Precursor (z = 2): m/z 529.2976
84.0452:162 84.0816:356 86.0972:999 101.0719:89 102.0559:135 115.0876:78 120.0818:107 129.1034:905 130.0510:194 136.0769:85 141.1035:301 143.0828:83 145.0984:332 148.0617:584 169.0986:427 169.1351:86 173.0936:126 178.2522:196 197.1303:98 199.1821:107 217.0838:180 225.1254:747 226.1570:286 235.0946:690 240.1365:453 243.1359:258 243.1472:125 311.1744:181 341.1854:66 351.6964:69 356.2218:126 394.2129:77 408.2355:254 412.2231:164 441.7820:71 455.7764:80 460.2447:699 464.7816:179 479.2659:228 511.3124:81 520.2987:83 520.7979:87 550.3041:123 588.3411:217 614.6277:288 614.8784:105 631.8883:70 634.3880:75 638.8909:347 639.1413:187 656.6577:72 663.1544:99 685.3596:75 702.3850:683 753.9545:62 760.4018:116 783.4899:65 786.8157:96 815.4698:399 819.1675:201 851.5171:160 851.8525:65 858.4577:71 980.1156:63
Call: [Acetyl]-SLLNKPKSE (confidence 99%)
Mods: acetylation on the N-terminus
Elemental formula: C46H80N12O16
Calculated monoisotopic mass: 1056.5815 Da
Precursor error: -0.8 ppm
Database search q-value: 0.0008
Source protein: Small nuclear ribonucleoprotein Sm D2 (SNRPD2, P62316)
Position in protein: 2-10
Species: Homo sapiens
Order taken from the database: P6-K7
Peak annotations:
148.0617,y1 +E
235.0946,y2 +S
460.2447,y4 +PK
588.3411,y5 +K
702.3850,y6 +N
351.6964,y6^2
815.4698,y7 +L
408.2355,y7^2
464.7816,y8^2 +L
130.0510,b1 +[Acetyl]-S
243.1359,b2 +L
356.2218,b3 +L
455.7764,b8^2
217.0838,y2-H2O
685.3596,y6-NH3
225.1254,b2-H2O
102.0559,a1
520.2987,precursor-H2O^2
226.1570,int(KP)
243.1472,int(NK)
84.0452,imm(E-H2O)
84.0816,imm(K-NH3)
86.0972,imm(L/I)
520.7979,precursor-H2O^2 M+1

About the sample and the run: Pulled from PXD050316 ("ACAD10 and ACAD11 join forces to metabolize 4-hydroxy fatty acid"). The sample was obtained from Homo sapiens. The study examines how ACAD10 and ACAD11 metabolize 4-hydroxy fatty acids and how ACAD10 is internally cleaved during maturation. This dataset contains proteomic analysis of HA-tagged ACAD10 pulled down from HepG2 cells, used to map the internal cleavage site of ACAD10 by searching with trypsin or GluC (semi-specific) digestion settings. Recorded for this sample: material: cell lysate affinity pull-down; extract: anti-HA pull-down. Enzyme used for proteolysis: Glu-C. Precursors were fragmented using HCD; instrument: Orbitrap Fusion Lumos.